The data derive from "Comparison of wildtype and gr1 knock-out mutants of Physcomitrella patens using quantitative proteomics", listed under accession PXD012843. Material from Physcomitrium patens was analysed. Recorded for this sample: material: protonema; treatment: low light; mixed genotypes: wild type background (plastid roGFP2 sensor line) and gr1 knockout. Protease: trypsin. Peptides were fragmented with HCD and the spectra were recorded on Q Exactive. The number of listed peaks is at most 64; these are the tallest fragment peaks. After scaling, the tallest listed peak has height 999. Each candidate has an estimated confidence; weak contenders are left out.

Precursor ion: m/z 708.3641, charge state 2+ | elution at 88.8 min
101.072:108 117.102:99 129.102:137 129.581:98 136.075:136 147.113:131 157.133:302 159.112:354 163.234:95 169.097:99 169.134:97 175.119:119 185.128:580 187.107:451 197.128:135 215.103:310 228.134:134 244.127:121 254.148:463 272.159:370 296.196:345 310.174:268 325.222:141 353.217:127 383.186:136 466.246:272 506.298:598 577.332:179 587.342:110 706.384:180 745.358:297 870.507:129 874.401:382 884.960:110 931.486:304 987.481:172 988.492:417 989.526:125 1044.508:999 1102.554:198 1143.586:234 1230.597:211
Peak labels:
147.113  y1 +K
310.174  y2 +Y
506.298  y4 +PV
577.332  y5 +A
706.384  y6 +E
931.486  y8 +PQ
466.246  y8++
988.492  y9 +G
1102.554  y10 +N
215.103  b2 +VD
129.102  y1-H2O
187.107  a2
101.072  Q immonium
136.075  Y immonium
Top hit: VDVNGPQEAPVYK
Chance of being right: 99%
Calculated mass: 1414.7092 Da; Error: +3.1 ppm; Intensity explained: 36%; Bonds covered: 9 of 12; From protein: Glutathione peroxidase (LOC112280871, A0A7I4DL31); Taxon: Physcomitrium patens; Neutral mass: 1414.714 Da
Probable co-eluting peptide: LASVGLENNEVNR, 2+, precursor 707.87. Ions: y1 175.119, b2 185.128, b3 272.159, y6 745.358, y7 874.401, y8 987.481, y9 1044.508